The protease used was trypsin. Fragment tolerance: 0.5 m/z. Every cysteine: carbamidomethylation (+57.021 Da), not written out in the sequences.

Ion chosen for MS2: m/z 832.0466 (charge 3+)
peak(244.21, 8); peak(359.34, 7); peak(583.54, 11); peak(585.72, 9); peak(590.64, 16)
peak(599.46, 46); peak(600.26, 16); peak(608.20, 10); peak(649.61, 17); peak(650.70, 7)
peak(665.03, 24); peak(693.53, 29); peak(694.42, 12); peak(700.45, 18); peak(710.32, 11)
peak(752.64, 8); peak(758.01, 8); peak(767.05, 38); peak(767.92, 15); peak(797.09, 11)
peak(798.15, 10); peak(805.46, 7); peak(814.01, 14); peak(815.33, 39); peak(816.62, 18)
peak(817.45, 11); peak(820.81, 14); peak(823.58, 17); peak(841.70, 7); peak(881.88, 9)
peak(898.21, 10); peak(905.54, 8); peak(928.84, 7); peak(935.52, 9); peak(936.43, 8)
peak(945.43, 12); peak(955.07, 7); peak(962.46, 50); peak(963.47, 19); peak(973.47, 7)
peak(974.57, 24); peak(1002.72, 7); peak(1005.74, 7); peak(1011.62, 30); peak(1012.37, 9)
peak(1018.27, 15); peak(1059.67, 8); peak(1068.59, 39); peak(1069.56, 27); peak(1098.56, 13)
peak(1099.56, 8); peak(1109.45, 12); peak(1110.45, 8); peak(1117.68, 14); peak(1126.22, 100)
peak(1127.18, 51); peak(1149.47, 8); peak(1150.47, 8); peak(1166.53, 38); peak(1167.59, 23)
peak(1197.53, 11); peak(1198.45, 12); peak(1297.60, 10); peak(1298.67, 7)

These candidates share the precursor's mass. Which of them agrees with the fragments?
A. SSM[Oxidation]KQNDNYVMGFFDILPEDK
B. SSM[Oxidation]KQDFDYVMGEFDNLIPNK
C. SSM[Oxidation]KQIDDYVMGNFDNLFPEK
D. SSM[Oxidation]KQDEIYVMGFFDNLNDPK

Answer: D

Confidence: 99%
Matched peaks: 1126.22 is b19++, 962.46 is y8, 599.46 is b10++, 1068.59 is b18++, 815.33 is y7, 767.05 is b13++, 1166.53 is y10, 1011.62 is b17++, 693.53 is b12++, 665.03 is b11++, 1167.59 is y10 isotope, 963.47 is y8 isotope, 700.45 is y6, 649.61 is y11++, 1098.56 is b9, 1109.45 is y9, 945.43 is y8-NH3, 1197.53 is b10, 898.21 is b15++, 1297.60 is y11, 935.52 is b8, 1110.45 is y9 isotope, 1059.67 is b18-H2O++, 1149.47 is y10-NH3, 758.01 is b13-H2O++, 244.21 is y2, 1099.56 is b9 isotope, 805.46 is b7-NH3, 1298.67 is y11 isotope, 955.07 is b16++, 359.34 is y3